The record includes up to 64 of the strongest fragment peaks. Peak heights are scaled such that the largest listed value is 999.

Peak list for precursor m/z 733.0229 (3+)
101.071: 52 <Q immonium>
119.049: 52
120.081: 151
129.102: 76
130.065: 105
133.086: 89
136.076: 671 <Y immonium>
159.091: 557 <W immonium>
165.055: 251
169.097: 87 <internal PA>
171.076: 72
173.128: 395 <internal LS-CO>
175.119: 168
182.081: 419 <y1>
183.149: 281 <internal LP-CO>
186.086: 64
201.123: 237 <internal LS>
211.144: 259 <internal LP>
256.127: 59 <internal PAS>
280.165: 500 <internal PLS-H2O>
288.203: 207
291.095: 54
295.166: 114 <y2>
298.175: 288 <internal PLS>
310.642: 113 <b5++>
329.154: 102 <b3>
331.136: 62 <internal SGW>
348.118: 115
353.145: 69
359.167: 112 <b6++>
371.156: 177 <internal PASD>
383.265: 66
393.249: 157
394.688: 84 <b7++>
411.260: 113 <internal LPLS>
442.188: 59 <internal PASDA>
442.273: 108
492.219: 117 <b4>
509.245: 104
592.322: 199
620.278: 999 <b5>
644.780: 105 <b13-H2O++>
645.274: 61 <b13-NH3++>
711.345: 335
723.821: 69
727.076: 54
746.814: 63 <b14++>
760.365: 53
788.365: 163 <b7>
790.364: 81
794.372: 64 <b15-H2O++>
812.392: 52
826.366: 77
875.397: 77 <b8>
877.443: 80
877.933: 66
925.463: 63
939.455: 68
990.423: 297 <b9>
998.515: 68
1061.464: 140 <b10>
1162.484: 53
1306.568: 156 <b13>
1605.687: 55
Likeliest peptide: RGDYQPASDATSGWLPLSLY
Reliability: 99%
Could also be: nothing close
Elemental formula: C99H145N25O32
Monoisotopic mass: 2196.0487 Da
Precursor mass error: -0.9 ppm
Cleavages seen: 12 of 19

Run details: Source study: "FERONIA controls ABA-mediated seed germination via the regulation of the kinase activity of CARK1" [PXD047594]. Origin (species): Arabidopsis thaliana. Sample details: material: immunoprecipitated protein; extract: immunoprecipitation, tryptic digest. Cleavage enzyme: trypsin. Tandem mass spectra were obtained on Q Exactive HF by means of HCD fragmentation.